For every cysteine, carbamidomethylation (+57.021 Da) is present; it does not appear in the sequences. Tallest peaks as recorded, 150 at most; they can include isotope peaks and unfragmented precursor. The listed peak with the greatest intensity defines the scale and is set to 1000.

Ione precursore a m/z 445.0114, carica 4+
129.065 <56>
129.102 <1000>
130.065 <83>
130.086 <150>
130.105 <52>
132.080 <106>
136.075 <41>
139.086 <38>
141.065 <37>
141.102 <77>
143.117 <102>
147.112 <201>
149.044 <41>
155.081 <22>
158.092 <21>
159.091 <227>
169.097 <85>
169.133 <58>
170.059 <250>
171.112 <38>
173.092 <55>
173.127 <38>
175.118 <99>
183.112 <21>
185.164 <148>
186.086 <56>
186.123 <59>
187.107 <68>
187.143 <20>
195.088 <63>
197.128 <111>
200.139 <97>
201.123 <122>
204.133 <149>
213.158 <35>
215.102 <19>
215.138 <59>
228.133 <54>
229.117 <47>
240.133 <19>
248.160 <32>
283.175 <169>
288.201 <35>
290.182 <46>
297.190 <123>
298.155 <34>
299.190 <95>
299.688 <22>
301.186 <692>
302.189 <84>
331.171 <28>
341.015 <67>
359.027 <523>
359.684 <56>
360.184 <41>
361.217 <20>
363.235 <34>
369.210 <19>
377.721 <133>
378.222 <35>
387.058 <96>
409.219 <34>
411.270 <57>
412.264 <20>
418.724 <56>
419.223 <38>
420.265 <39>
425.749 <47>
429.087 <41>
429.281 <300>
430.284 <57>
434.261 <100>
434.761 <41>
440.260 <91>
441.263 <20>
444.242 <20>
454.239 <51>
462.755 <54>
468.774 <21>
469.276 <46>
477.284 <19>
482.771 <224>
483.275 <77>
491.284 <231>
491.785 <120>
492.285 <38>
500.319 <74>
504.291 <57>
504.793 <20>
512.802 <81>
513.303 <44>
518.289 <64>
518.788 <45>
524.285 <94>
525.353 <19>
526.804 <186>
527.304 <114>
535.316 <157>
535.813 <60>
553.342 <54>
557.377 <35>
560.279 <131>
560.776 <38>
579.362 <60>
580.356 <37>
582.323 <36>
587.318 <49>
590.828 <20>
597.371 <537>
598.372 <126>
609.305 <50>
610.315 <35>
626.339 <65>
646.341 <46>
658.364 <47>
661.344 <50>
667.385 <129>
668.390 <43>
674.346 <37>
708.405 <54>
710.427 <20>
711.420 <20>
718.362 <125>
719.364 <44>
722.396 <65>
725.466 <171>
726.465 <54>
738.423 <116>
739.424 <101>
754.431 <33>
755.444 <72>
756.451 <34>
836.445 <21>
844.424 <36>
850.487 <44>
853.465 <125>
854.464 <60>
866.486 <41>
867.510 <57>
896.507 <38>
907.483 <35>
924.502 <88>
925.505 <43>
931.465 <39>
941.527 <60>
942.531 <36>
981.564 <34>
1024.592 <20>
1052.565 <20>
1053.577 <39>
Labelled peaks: y1 +K (147.112) | y2 +G (204.133) | y3 +P (301.186) | y4 +K (429.281) | y5 +A (500.319) | y6 +P (597.371) | y6²⁺ (299.190) | b2²⁺ +KW (158.092) | b6 (754.431) | b6²⁺ (377.721) | b7 +L (867.510) | b7²⁺ (434.261) | b8 +N (981.564) | b8²⁺ (491.284) | b9²⁺ +A (526.804) | b10²⁺ +Q (590.828) | y1-H2O (129.102) | y1-NH3 (130.086) | y2-H2O (186.123) | y2-NH3 (187.107) | y3-H2O (283.175) | y4-H2O (411.270) | y7-NH3 (708.405) | b2-NH3 (298.155) | b6-NH3²⁺ (369.210) | b7-NH3 (850.487) | b7-NH3²⁺ (425.749) | b8-NH3²⁺ (482.771) | b9-NH3²⁺ (518.289) | b10-NH3²⁺ (582.323) | int. PAK (297.190) | int. SRPV (440.260) | W immonium (159.091) | y1-H2O isotope (130.105) | y3 isotope (302.189) | b6²⁺ isotope (378.222) | y4 isotope (430.284) | b7²⁺ isotope (434.761) | int. SRPV isotope (441.263) | b8-NH3²⁺ isotope (483.275) | b8²⁺ isotope (491.785) | b8²⁺ 2nd isotope (492.285) | b9-NH3²⁺ isotope (518.788) | b9²⁺ isotope (527.304) | y6 isotope (598.372)
Top hit: KWSRPVLNAQPAKPGK (prob. 99%)
Formula: C81H133N25O20; Precursor mass error: +0.3 ppm; Cleavages seen: 11 of 15; From protein: Large ribosomal subunit protein uL13 (110677764, Q1HR63); Residues: 211-226; Protein's organism: Aedes aegypti; Neutral mass: 1776.016 Da; Order not shown by the fragments: K1-W2, S3-V6

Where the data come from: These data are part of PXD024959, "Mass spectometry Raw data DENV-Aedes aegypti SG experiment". Species in the dataset: Aedes aegypti and Dengue virus. DENV2 virions grown in C6/36 cells, sucrose-gradient purified, incubated 1 h at 30 °C with or without salivary gland extract, re-purified, heat inactivated, precipitated, trypsin digested; LC-MS/MS on Orbitrap; Mascot/Scaffold search. For digestion, trypsin was used.